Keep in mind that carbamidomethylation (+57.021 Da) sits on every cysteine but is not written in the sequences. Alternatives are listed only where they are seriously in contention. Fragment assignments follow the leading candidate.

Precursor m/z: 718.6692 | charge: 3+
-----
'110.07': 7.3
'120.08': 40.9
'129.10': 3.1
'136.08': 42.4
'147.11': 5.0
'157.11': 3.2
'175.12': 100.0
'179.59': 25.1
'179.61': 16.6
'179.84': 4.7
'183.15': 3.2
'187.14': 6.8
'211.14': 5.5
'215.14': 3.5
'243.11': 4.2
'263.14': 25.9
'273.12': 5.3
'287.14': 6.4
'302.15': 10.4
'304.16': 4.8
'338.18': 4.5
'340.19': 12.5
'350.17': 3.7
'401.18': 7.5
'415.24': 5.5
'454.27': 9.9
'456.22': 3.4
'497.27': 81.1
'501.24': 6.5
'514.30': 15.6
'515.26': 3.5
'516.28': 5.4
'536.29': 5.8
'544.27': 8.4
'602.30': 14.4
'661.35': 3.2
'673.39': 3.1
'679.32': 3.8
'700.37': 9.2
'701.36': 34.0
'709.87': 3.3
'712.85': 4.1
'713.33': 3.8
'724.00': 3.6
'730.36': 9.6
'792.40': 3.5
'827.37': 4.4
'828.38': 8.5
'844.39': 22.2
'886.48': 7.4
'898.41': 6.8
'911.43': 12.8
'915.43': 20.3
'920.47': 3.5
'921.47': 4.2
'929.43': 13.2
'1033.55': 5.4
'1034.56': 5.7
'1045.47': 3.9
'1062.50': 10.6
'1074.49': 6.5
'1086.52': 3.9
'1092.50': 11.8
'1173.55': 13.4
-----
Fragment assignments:
110.07,immonium H
120.08,immonium F
136.08,immonium Y
157.11,y_1-H2O
175.12,y_1
243.11,internal NQ
338.18,y_2
350.17,b_6++
456.22,b_8-H2O++
501.24,y_3
536.29,b_5
602.30,y_4
713.33,y_5-NH3
730.36,y_5
827.37,b_14++
828.38,b_7
844.39,y_6
898.41,y_7-NH3
911.43,b_8-H2O
915.43,y_7
929.43,b_8
1045.47,y_8-NH3
1062.50,y_8
1074.49,b_9-H2O
1092.50,b_9
Match: LVDHAYETYFANQTYYR (confidence 0.99)
Bond coverage: 12 of 16
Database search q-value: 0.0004
Source protein: ATP binding cassette subfamily D member 2 (ABCD2, A0A1D5PHR1)
Residues: 170-186
Organism: Gallus gallus
Measured neutral mass: 2152.986 Da
Order taken from the database: L1-A5

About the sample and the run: Sample conditions: organism: Gallus gallus; fraction: high-pH fraction 7. The sample was digested using trypsin. Setup: Q Exactive, HCD.